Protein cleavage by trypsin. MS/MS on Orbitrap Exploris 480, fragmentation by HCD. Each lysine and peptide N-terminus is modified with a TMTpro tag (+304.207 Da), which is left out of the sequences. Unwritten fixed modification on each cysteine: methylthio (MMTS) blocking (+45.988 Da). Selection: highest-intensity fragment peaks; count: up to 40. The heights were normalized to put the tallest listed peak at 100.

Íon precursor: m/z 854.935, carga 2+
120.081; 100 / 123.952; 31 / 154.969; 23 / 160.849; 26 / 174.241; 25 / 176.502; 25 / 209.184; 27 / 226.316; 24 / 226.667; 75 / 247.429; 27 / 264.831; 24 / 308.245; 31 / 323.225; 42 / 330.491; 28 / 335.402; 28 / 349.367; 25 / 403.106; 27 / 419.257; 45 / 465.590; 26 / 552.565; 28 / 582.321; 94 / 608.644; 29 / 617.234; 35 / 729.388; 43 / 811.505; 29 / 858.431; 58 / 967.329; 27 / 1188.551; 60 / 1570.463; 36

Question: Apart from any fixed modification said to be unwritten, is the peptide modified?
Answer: No reportable modification.

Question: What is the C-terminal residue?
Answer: Y, tyrosine.

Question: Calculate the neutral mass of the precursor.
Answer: 1707.855 Da = 2 × (m/z − 1.00728).

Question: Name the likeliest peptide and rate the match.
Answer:
- NYFENTDILIY: 99%

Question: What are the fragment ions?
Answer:
120.081  immonium F
419.257  b1
582.321  b2
729.388  b3
858.431  b4
1188.551  b7

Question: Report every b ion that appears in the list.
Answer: b1, b2, b3, b4 and b7.

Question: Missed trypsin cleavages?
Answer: No missed sites.